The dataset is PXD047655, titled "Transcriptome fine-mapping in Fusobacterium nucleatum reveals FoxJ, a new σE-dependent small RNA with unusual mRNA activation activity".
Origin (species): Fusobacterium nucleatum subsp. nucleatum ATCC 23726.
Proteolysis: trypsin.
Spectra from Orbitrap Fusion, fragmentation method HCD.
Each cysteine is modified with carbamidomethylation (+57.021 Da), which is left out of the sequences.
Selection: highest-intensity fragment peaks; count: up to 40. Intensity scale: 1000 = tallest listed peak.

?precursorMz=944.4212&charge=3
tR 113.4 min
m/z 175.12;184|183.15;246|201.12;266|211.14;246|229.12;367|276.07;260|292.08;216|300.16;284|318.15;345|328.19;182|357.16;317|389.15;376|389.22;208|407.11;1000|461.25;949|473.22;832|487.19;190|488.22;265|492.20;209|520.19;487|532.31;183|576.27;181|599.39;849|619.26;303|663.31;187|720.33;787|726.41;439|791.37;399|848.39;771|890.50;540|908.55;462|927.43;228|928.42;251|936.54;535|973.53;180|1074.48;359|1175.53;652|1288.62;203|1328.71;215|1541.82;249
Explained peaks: y1 +R at 175.12, y5 at 461.25, y6 +D at 576.27, y7 +S at 663.31, y8 +G at 720.33, y9 +A at 791.37, y10 +G at 848.39, y11++ +P at 473.22, y12 +E at 1074.48, y13 +T at 1175.53, y14 +L at 1288.62, b2 +MC at 292.08, b3 +D at 407.11, b4 +L at 520.19, b5 +V at 619.26, y11-H2O at 927.43, y11-NH3 at 928.42, a4 at 492.20, DL-CO internal at 201.12, DL internal at 229.12, CD internal at 276.07, DLV internal at 328.19, CDL internal at 389.15, CDLV internal at 488.22
Likeliest peptide: MCDLVLDGGFGAFCLTEPGAGSDASAGR
Reliability: 0.99
PTMs: only the fixed ones | Chemical formula: C118H183N33O42S3 | Share of listed intensity explained: 64% | Bond coverage: 15 of 27 | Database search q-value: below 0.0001 | Species: Fusobacterium nucleatum | Residues the ladder does not order: M1-C2, L6-C14, A24-G27